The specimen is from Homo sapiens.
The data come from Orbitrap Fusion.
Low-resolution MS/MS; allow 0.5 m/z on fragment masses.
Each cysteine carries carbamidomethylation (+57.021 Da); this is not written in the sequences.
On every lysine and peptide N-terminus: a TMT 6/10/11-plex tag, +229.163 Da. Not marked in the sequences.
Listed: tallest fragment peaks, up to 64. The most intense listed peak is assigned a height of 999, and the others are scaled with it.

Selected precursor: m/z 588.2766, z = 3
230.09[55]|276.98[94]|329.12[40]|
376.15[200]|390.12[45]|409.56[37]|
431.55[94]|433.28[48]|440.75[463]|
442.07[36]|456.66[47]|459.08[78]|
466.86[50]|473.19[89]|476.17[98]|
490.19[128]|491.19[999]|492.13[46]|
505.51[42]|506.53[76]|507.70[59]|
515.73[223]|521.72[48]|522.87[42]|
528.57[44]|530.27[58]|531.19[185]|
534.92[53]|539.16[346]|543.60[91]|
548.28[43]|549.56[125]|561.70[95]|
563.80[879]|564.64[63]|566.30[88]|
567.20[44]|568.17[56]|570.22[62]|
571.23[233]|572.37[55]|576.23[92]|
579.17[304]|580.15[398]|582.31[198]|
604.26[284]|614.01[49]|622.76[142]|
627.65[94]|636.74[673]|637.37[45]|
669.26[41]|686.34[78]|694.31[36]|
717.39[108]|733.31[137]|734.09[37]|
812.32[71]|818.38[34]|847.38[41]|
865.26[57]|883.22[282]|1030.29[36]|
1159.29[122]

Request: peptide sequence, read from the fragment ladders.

Precursor neutral mass is 1761.808 Da (m/z 588.2766, charge state 3+).

y series from the C-terminal end, starting value H2O + H+ (19.018):
y1 376.15: +357.13 = K(+229.16)
y2 491.19: +115.04 = D
y3 604.26: +113.07 = L/I
y4 733.31: +129.05 = E
Subtracting the last y ion from MH+: 1029.51 = a stretch of undetermined residues

b series, read from the N-terminus, beginning at a proton (1.007):
b1 390.12: +389.11 = C(+57.02) with the terminal +229.16
b3 614.01: +223.89 = tentatively H + S, order unknown
b5 812.32: +198.31 = tentatively P + T, or V + V, order unknown
b6 883.22: +70.90 = A
b7 1030.29: +147.07 = a gap consistent with F, or M(+15.99)
b8 1159.29: +129.00 = E
Between the last b ion and the whole peptide (MH+ - H2O): 585.51 = a stretch of undetermined residues

These singly charged ions give only part of the sequence: C<223.89><198.31>A<147.07>ELDK. Each L may be isoleucine.

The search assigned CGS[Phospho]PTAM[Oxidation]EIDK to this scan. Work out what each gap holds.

- GS[Phospho]: calculated 224.020, observed 223.89
- PT: calculated 198.100, observed 198.31
- M[Oxidation]: calculated 147.035, observed 147.07
The whole peptide comes to 1761.808 Da, against 1761.808 measured.

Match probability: 98%
Assignments: 376.15 -> y1, 390.12 -> b1, 440.75 -> y5 2+, 442.07 -> b6 2+, 473.19 -> y2-H2O, 476.17 -> y6 2+, 491.19 -> y2, 492.13 -> y2 iso1, 515.73 -> b7 2+, 531.19 -> b8-H3PO4 2+, 566.30 -> y8-H2O 2+, 571.23 -> b8-H2O 2+, 580.15 -> b8 2+, 582.31 -> parent-H2O 3+, 604.26 -> y3, 614.01 -> b3, 627.65 -> b9-H2O 2+, 636.74 -> b9 2+, 694.31 -> b10 2+, 733.31 -> y4, 812.32 -> b5, 865.26 -> b6-H2O, 883.22 -> b6, 1030.29 -> b7, 1159.29 -> b8